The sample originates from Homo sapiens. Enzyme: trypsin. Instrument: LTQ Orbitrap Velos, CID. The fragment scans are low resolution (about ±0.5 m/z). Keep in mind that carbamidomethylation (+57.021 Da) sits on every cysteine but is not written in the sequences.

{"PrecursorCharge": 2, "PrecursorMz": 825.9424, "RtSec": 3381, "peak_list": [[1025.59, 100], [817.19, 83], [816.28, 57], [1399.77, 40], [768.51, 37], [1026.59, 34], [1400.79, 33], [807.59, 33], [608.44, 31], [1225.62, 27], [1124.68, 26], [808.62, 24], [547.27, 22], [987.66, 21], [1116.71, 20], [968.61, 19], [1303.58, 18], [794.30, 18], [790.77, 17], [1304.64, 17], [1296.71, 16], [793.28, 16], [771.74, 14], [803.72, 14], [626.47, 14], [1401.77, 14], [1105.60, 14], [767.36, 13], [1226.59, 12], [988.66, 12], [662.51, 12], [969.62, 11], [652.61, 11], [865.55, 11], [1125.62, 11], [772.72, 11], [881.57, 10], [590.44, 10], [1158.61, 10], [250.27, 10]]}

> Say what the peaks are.
y5+	608.44
y6+	768.51
y7+	881.57
y8+	968.61
y9+	1025.59
y10+	1124.68
y11+	1225.62
y12+	1296.71
y15++	790.77
b7+	626.47
b12+	1158.61
y5-H2O+	590.44
b10-H2O+	865.55
p-H2O++	817.19
y8+ M+1	969.62
y9+ M+1	1026.59
y10+ M+1	1125.62
y11+ M+1	1226.59

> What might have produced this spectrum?
- APSVATVGSICDLNLK(+6) [99%]

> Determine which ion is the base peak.
The peak at m/z 1025.59 is assigned to y9+, which represents the last 9 residues (GSICDLNLK), charge 1+.